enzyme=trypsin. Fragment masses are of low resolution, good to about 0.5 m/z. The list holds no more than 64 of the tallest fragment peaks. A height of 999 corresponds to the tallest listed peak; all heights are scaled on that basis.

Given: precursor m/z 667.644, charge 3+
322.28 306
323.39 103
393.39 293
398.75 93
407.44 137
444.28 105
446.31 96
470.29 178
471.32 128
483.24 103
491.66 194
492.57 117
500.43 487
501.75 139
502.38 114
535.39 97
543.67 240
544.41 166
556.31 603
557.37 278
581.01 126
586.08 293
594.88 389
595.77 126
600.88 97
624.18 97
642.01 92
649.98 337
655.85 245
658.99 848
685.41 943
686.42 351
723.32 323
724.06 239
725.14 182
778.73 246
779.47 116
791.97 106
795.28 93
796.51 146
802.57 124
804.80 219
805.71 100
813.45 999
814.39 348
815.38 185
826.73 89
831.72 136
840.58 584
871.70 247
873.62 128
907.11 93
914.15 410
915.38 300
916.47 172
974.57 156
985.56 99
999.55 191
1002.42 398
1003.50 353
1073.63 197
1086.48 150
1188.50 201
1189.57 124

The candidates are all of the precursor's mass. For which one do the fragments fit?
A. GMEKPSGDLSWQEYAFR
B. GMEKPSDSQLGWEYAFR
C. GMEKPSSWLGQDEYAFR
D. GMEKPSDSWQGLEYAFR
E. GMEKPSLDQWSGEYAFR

The answer is A.

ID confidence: very strong, 99%
Ion assignments:
322.28,y(2)
393.39,y(3)
407.44,y(6)(2+)
446.31,b(4)
500.43,y(7)(2+)
501.75,b(10)(2+)
556.31,y(4)
557.37,y(4) M+1
594.88,b(11)(2+)
649.98,b(12)-H2O(2+)
658.99,b(12)(2+)
685.41,y(5)
723.32,b(13)(2+)
778.73,y(13)(2+)
802.57,b(8)
804.80,b(14)(2+)
813.45,y(6)
814.39,y(6) M+1
840.58,b(15)(2+)
907.11,y(15)(2+)
914.15,b(16)(2+)
999.55,y(7)
1002.42,b(10)
1086.48,y(8)
1188.50,b(11)
1189.57,b(11) M+1